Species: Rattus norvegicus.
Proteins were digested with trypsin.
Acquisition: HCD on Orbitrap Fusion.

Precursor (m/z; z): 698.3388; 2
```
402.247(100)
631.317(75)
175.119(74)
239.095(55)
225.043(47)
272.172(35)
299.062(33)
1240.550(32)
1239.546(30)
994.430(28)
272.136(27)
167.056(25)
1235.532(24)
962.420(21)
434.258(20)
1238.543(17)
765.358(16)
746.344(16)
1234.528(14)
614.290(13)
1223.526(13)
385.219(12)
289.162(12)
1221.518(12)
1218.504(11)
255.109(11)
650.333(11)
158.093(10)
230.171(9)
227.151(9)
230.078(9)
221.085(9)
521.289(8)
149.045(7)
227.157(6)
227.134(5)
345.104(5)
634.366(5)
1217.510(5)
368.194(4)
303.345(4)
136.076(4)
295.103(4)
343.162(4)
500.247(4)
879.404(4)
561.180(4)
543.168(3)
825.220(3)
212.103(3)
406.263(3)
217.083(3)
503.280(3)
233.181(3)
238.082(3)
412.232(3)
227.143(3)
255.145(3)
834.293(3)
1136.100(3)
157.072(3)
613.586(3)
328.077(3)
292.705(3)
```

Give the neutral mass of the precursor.
A neutral mass of 1394.663 Da follows from (m/z − 1.00728) × 2.

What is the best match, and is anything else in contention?
- (tmtpro)-ESEDNDLNR, near certain, 99%

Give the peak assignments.
  175.119 y1
  289.162 y2
  402.247 y3
  631.317 y5
  746.344 y6
  962.420 y8
  434.258 b1
  521.289 b2
  650.333 b3
  765.358 b4
  879.404 b5
  994.430 b6
  158.093 y1-NH3
  272.136 y2-NH3
  385.219 y3-NH3
  500.247 y4-NH3
  614.290 y5-NH3
  503.280 b2-H2O
  406.263 a1
  217.083 SE internal
  230.078 DN internal
  343.162 NDL internal
  345.104 DND internal